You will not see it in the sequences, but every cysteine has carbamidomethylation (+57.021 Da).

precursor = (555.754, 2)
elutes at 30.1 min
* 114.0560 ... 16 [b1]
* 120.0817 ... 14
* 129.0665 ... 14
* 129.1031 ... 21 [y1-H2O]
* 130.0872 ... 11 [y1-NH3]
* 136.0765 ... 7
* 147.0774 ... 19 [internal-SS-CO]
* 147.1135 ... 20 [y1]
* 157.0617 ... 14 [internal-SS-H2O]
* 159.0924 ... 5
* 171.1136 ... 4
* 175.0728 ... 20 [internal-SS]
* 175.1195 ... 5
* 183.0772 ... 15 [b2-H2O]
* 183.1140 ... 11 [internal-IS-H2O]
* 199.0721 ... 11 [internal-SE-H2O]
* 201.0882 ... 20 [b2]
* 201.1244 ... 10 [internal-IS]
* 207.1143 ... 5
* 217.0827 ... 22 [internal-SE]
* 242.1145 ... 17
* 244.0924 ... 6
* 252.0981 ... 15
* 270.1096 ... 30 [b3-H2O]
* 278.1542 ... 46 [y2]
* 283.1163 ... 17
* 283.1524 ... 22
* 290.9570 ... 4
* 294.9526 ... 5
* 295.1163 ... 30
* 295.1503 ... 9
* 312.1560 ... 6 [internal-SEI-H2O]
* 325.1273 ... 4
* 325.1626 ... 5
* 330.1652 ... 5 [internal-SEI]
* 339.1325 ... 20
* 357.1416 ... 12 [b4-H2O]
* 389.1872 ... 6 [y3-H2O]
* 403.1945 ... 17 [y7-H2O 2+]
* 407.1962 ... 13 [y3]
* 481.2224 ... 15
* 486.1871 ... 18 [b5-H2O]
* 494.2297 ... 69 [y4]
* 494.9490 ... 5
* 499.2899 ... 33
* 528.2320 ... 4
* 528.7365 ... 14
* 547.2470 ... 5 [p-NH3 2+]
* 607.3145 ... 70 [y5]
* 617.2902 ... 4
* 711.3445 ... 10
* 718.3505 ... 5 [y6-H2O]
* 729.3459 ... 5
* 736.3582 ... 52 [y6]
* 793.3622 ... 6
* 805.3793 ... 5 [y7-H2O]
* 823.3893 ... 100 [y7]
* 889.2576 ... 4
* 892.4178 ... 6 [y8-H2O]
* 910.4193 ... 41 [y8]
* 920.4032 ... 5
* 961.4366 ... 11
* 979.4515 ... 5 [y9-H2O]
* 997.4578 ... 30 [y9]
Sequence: (ac)-ASSSEISEMK, 0.99
Modified residues: acetylation on the N-terminus | Calculated monoisotopic mass: 1109.4911 Da | Matched intensity: 70% | Bonds covered: 9 of 9 | From protein: Proline-rich transmembrane protein 2 (PRRT2, Q7Z6L0) | Protein positions: 3-12 | Organism: Homo sapiens | Neutral mass: 1109.493 Da | Residues whose order the peaks leave open: none

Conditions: The sample is from Homo sapiens. Method used for fragmentation: HCD.